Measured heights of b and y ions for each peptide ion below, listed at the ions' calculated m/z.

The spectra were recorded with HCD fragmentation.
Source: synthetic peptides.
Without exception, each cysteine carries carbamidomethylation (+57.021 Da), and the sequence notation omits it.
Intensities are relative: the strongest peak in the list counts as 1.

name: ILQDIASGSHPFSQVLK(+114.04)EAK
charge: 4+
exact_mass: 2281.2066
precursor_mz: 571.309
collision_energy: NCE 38
mz: [147.113, 218.150, 227.175, 347.193, 351.711, 355.234, 470.261, 560.293, 583.345, 589.330, 630.851, 699.380, 702.414, 771.407, 801.483, 814.923, 847.449, 850.442, 906.984, 929.541, 964.497, 1016.573, 1022.527, 1163.642, 1260.695]
intensity: [0.260, 0.360, 0.620, 0.290, 0.060, 0.100, 0.310, 0.040, 0.050, 1.000, 0.110, 0.090, 0.780, 0.060, 0.260, 0.290, 0.200, 0.410, 0.050, 0.080, 0.110, 0.160, 0.040, 0.090, 0.690]
ion: ["y(1)", "y(2)", "b(2)", "y(3)", "y(5)++", "b(3)", "b(4)", "b(11)++", "b(5)", "y(4)", "y(10)++", "y(11)++", "y(5)", "y(13)++", "y(6)", "y(14)++", "b(16)++", "y(15)++", "y(16)++", "y(7)", "y(17)++", "y(8)", "b(10)", "y(9)", "y(10)"]

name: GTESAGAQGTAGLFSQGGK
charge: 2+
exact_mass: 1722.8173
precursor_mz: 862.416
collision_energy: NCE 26
mz: [147.113, 159.076, 204.134, 261.156, 288.119, 375.151, 389.214, 446.188, 476.246, 503.210, 574.247, 575.796, 611.315, 623.315, 675.344, 702.305, 718.860, 736.399, 759.327, 783.381, 793.420, 860.374, 864.457, 931.412, 965.505, 1022.527, 1150.585, 1221.622, 1248.585, 1278.644, 1349.681, 1436.713, 1463.676]
intensity: [0.040, 0.070, 0.050, 0.210, 0.030, 0.080, 0.080, 0.060, 0.260, 0.060, 0.170, 0.030, 0.030, 0.330, 0.090, 0.140, 0.100, 0.100, 0.050, 0.030, 0.380, 0.040, 0.350, 0.070, 0.180, 1.000, 0.560, 0.240, 0.030, 0.720, 0.180, 0.070, 0.030]
ion: ["y(1)", "b(2)", "y(2)", "y(3)", "b(3)", "b(4)", "y(4)", "b(5)", "y(5)", "b(6)", "b(7)", "y(12)++", "y(13)++", "y(6)", "y(15)++", "b(8)", "y(16)++", "y(7)", "b(9)", "y(17)++", "y(8)", "b(10)", "y(9)", "b(11)", "y(10)", "y(11)", "y(12)", "y(13)", "b(14)", "y(14)", "y(15)", "y(16)", "b(16)"]

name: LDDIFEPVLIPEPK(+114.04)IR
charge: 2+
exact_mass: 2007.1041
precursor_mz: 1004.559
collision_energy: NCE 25
mz: [175.119, 344.145, 457.229, 604.298, 627.394, 638.393, 702.914, 733.340, 756.436, 830.393, 853.489, 890.504, 929.461, 966.573, 1042.546, 1079.657, 1155.630, 1178.726, 1275.778, 1404.821, 1551.889]
intensity: [0.020, 0.130, 0.080, 0.080, 0.090, 0.080, 0.040, 0.260, 0.010, 0.020, 1.000, 0.010, 0.100, 0.300, 0.160, 0.180, 0.190, 0.030, 0.950, 0.130, 0.070]
ion: ["y(1)", "b(3)", "b(4)", "b(5)", "y(4)", "y(10)++", "y(11)++", "b(6)", "y(5)", "b(7)", "y(6)", "y(14)++", "b(8)", "y(7)", "b(9)", "y(8)", "b(10)", "y(9)", "y(10)", "y(11)", "y(12)"]